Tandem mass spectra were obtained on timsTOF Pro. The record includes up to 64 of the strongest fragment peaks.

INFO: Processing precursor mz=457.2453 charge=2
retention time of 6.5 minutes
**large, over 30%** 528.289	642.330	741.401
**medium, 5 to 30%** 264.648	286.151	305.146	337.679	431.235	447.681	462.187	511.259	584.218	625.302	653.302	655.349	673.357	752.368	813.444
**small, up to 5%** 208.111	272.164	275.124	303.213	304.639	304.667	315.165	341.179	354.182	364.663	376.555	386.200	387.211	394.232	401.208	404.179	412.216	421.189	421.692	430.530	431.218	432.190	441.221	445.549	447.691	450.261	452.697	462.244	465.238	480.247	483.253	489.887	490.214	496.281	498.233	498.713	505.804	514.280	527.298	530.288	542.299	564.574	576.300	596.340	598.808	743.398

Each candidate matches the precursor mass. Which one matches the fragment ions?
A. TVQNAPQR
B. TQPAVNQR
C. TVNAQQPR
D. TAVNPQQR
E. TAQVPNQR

D
Totals of matched b and y ions: 0 for A, 0 for B, 5 for C, 8 for D and 2 for E.

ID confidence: 99%
Annotated peaks: y4+ at 528.289, y5+ at 642.330, y6+ at 741.401, y4++ at 264.648, y5-NH3+ at 625.302, y3+ at 431.235, y4-NH3+ at 511.259, y2-NH3+ at 286.151, b5+ at 483.253, b3+ at 272.164, b5-H2O+ at 465.238, b4+ at 386.200